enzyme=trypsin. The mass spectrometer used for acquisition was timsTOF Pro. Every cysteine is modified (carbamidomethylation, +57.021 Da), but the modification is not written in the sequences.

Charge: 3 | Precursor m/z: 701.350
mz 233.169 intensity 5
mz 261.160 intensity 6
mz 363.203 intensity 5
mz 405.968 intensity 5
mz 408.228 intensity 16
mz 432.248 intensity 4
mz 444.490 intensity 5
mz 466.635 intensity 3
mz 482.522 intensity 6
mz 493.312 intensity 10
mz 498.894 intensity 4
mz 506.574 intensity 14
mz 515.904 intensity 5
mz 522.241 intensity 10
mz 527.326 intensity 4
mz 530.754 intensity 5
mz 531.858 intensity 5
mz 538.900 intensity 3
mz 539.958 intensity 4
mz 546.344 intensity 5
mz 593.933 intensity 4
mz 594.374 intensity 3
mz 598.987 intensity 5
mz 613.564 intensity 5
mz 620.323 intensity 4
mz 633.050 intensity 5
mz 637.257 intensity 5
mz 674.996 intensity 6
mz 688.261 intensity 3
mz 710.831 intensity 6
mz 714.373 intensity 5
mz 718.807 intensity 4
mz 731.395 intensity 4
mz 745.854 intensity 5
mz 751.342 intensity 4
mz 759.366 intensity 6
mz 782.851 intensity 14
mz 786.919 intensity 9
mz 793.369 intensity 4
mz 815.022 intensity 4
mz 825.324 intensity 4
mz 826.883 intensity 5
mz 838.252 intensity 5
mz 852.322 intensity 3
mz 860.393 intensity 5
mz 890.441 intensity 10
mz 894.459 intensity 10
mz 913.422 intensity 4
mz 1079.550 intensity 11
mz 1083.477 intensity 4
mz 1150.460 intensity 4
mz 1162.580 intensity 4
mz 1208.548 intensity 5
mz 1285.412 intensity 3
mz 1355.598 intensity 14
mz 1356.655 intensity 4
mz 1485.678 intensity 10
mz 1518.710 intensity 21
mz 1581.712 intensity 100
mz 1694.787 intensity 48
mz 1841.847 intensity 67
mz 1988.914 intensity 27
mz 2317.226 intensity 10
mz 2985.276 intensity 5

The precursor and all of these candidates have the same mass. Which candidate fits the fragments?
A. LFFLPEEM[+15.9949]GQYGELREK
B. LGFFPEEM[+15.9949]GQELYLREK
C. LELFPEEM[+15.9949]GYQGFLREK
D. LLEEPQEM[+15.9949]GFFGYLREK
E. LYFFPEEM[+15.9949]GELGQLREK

The answer is LFFLPEEM[+15.9949]GQYGELREK, option A.

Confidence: 0.99
Fragment assignments: 432.248 is y_3+, 731.395 is y_6+, 894.459 is y_7+, 1079.550 is y_9+, 1355.598 is y_11+, 1581.712 is y_13+, 1694.787 is y_14+, 1841.847 is y_15+, 1988.914 is y_16+, 261.160 is b_2+, 408.228 is b_3+, 1208.548 is b_10+, 527.326 is y_4-H2O+, 714.373 is y_6-NH3+, 1162.580 is y_10-CH4SO+, 782.851 is y_13-NH3++, 233.169 is a_2+